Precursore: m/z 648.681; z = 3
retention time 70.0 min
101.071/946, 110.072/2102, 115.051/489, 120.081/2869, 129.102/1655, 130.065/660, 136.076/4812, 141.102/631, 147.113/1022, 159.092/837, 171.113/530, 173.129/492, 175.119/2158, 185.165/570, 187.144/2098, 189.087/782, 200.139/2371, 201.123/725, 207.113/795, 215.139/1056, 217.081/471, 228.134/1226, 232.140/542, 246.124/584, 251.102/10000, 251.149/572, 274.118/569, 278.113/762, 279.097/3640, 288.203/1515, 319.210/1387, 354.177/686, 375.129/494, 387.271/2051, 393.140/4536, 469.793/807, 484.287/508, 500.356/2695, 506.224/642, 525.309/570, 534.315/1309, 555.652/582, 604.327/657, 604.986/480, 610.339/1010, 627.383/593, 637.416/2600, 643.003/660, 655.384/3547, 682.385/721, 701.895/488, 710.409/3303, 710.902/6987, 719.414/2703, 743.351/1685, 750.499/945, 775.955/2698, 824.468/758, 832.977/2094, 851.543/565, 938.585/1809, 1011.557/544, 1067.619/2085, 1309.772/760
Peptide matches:
* DYDIQK[GG]ESTLHLVLR - very strong
Modifications: a diglycine remnant of ubiquitin on K6
Formula: C85H138N24O28
Theoretical neutral mass: 1943.0112 Da
Share of listed intensity explained: 69%
Cleavages seen: 14 of 14
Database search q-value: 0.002
Specificity: one end was not made by the enzyme
Order taken from the database: none
What each peak is: {"imm Q": 101.071, "imm H": 110.072, "imm Y": 136.076, "y1": 175.119, "int TL-CO": 187.144, "int ST": 189.087, "int TL": 215.139, "int ES": 217.081, "a2": 251.102, "int LH": 251.149, "b2": 279.097, "y2": 288.203, "y5++": 319.210, "y3": 387.271, "y8++": 469.793, "int IQK[GG]": 484.287, "y4": 500.356, "y9-H2O++": 525.309, "y9++": 534.315, "y14+++": 610.339, "y5": 637.416, "p-NH3+++": 643.003, "y10++": 655.384, "y11-H2O++": 710.409, "y11-NH3++": 710.902, "y11++": 719.414, "y6": 750.499, "y12++": 775.955, "y13-H2O++": 824.468, "y7": 851.543, "y8": 938.585, "y9": 1067.619, "y10": 1309.772}

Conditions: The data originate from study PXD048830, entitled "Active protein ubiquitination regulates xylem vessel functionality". Taxonomy: Arabidopsis thaliana. Sample conditions: material: seedling; treatment: dexamethasone (DEX); dose: 10 uM; time: 6 h; medium: Murashige and Skoog medium; extract: ubiquitin remnant (K-ε-GG) peptide immunoprecipitation. The protease here was trypsin. Instrument: Q Exactive Plus, HCD.